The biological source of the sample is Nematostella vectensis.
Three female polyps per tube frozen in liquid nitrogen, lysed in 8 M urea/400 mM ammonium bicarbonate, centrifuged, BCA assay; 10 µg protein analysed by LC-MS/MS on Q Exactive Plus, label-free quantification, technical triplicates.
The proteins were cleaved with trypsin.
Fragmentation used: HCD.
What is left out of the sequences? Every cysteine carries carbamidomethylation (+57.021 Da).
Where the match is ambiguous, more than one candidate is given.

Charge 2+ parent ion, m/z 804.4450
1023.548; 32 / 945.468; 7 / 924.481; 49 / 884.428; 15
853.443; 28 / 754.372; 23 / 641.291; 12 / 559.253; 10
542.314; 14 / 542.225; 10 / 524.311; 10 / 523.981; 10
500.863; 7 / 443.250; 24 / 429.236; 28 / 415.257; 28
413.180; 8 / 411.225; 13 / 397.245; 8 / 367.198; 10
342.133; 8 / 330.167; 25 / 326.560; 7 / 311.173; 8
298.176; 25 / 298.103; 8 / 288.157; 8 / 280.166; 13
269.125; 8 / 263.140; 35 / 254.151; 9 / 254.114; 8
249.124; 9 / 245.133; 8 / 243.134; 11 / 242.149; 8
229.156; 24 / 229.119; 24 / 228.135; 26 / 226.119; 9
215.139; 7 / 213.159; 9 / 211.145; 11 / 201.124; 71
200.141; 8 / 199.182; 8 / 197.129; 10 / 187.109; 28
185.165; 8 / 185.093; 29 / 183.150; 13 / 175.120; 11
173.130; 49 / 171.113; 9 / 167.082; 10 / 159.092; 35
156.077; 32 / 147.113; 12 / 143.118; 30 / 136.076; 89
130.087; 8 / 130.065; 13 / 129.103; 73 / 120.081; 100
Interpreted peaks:
156.077,y1
173.130,a2
201.124,b2
280.166,int. LSP-H2O
288.157,b3
298.176,int. LSP
367.198,b4-H2O
397.245,int. PSLV
413.180,y4
542.225,y5
641.291,y6
754.372,y7
853.443,y8
924.481,y9
1023.548,y10
Match: SLSPSLVAVLVEEGAH (99%)
Modified residues: none; Calculated mass: 1606.8566 Da; Protein: Lysosomal Pro-X carboxypeptidase (NEMVEDRAFT_v1g120931, A7SJW1); Residues: 385-400; Observed mass: 1606.875 Da; Order taken from the database: S1-L2, P4-L6, E13-A15